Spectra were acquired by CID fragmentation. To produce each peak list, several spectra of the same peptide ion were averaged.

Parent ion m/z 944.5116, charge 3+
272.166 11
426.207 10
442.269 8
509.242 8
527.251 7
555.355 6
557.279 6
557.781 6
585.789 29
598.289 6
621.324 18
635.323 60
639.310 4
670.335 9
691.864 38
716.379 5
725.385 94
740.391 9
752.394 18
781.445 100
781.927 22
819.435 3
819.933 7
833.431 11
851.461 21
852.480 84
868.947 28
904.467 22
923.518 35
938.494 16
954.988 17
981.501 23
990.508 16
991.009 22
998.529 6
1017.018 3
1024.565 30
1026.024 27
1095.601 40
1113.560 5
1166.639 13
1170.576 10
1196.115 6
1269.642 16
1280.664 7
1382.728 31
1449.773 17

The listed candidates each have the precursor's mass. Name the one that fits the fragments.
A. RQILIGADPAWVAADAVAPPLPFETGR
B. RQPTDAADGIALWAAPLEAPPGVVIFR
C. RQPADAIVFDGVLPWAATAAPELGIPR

Choose C, RQPADAIVFDGVLPWAATAAPELGIPR. Matched b and y ion counts: 1 for A, 2 for B and 33 for C.

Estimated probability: 99%
Annotation: y7 781.445, y14^2 725.385, y8 852.480, b12^2 635.323, y11 1095.601, b13^2 691.864, y9 923.518, b13 1382.728, y10 1024.565, b11^2 585.789, b16^2 868.947, b20^2 1026.024, b9-NH3 981.501, b17^2 904.467, y15^2 781.927, y19^2 991.009, b8 851.461, b7 752.394, y14 1449.773, b18^2 954.988, b19^2 990.508, parent-H2O^3 938.494, b12 1269.642, y12 1166.639, b15^2 833.431, y2 272.166, b11 1170.576, PWAA internal 426.207, b14^2 740.391, y4 442.269, PWAAT internal 527.251, b25^2 1280.664, PWAATA internal 598.289, b10^2+i 557.781, b10^2 557.279, y5 555.355, b9 998.529, y14-H2O^2 716.379, b10 1113.560, b6 639.310, b20-H2O^2 1017.018